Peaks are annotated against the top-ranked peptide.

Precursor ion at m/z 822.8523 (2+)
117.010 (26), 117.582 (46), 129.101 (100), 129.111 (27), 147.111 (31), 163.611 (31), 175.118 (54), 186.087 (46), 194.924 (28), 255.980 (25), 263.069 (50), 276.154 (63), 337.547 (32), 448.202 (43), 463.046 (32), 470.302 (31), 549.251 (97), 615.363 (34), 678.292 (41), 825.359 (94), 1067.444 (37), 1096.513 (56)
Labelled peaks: 129.10 is y1-H2O, 147.11 is y1, 186.09 is b2, 263.07 is internal M[Oxidation]D, 276.15 is y2, 448.20 is y4, 549.25 is y5, 678.29 is y6, 825.36 is y7, 1096.51 is y10
Possible identities:
- ANM[Oxidation]DTSALFETGDEK (confidence 99%)
PTMs: oxidation on M3 | Elemental formula: C67H105N17O29S | Calculated mass: 1643.6985 Da | Mass error: -5.1 ppm | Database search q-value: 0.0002 | Observed mass: 1643.690 Da | Stretches of unproven order: A1-N2, M3-T5, S6-L8, G12-D13

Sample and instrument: The origin of the sample is Nitrospira moscoviensis. Sample details: run type: fraction series; strain: M-1; genome: NZ_CP011801.1; material: cells; medium: NOB mineral salts medium with nitrite; setting: membrane bioreactor, steady state; extract: soluble protein fraction, high pH reversed-phase fractionated; fraction: high pH fraction 2. The proteins had been digested by trypsin. Run on Q Exactive.